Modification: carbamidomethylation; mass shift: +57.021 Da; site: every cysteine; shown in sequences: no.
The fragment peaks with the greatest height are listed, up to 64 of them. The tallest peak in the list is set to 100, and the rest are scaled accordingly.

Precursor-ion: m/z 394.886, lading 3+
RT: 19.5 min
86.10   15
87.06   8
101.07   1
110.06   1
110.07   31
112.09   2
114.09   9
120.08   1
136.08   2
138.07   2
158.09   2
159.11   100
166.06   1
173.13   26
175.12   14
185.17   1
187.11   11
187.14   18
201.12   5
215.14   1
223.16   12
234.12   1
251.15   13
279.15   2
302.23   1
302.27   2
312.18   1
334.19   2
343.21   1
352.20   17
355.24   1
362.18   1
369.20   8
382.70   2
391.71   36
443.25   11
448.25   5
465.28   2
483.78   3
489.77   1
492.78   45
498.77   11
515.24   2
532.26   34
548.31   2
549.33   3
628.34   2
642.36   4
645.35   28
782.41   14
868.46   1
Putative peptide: SVTLHIYGHR - 99%
Theoretical neutral mass: 1181.6305 Da | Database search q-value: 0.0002 | Source protein: Fc gamma binding protein (FCGBP, A0A3Q2I7S8) | Residues: 1830-1839 | Organism: Equus caballus | Precursor neutral mass: 1181.636 Da | Order not fixed by the main ion series: none
Assignments: 86.10 Imm-L/I, 110.07 Imm-H, 112.09 Imm-R-NH3, 136.08 Imm-Y, 158.09 y(1)-NH3, 159.11 a(2), 173.13 int(VT-CO), 175.12 y(1), 187.11 b(2), 187.14 int(TL-CO), 201.12 int(VT), 215.14 int(TL), 223.16 int(LH-CO), 251.15 int(LH), 312.18 y(2), 334.19 int(TLH-H2O), 352.20 int(TLH), 369.20 y(3), 391.71 y(6)²⁺, 448.25 y(7)²⁺, 465.28 int(TLHI), 489.77 y(8)-H2O²⁺, 498.77 y(8)²⁺, 515.24 y(4)-NH3, 532.26 y(4), 548.31 y(9)²⁺, 645.35 y(5), 782.41 y(6)

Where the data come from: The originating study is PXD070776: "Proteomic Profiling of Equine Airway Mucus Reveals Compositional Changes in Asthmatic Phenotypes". Taxon: Equus caballus. Sample conditions: material: airway mucus from bronchoalveolar lavage fluid; extract: Alcian Blue precipitated mucus pellet, FASP tryptic digest. Proteins were proteolysed with trypsin. Spectra from Q Exactive HF, fragmentation method HCD.